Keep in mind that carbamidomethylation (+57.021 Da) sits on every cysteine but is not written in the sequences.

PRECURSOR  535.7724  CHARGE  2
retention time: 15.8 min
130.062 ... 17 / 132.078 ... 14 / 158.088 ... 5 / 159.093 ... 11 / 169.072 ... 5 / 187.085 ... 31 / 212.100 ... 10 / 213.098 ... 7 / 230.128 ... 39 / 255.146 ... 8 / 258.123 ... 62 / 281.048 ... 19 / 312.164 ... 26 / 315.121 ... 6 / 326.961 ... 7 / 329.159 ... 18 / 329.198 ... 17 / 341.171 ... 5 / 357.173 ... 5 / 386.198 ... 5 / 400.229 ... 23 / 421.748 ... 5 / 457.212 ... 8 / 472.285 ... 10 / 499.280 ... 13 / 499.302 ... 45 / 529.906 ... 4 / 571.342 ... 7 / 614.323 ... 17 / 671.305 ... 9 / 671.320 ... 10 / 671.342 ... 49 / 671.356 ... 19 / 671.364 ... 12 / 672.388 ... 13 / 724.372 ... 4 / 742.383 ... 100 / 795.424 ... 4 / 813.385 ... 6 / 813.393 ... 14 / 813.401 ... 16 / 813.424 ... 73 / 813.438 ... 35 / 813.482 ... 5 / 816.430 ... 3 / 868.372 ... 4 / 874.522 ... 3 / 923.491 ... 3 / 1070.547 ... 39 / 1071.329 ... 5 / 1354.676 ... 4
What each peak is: y3+ at 329.198, y4+ at 400.229, y5+ at 499.302, y6+ at 614.323, y7+ at 671.342, y8+ at 742.383, y9+ at 813.424, b2+ at 258.123, b3+ at 329.159, b5+ at 457.212, b7+ at 671.320, y1-NH3+ at 158.088, y3-NH3+ at 312.164, y8-H2O+ at 724.372, y9-H2O+ at 795.424, a2+ at 230.128, prec+ at 1070.547, imm. W at 159.093
Proposed peptide: AWAAGDVAPGR (99%)
Mass error: -0.2 ppm
Backbone bonds with an ion: 7 of 10

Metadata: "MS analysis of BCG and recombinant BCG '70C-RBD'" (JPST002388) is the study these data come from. The study checks expression of a recombinant fusion protein (MPB70 C-terminal region with the SARS-CoV-2 spike receptor-binding domain) in Mycobacterium bovis BCG. Culture filtrate and cell lysate of parental BCG and recombinant BCG 70C-RBD were separated by SDS-PAGE, and bands near 40 and 60 kDa were analysed by LC-MS/MS. The sample: organism: Mycobacterium bovis BCG; medium: Sauton medium; extract: SDS-PAGE gel band, in-gel trypsin digest. Protease for the digest: trypsin. Instrument used: TripleTOF 5600.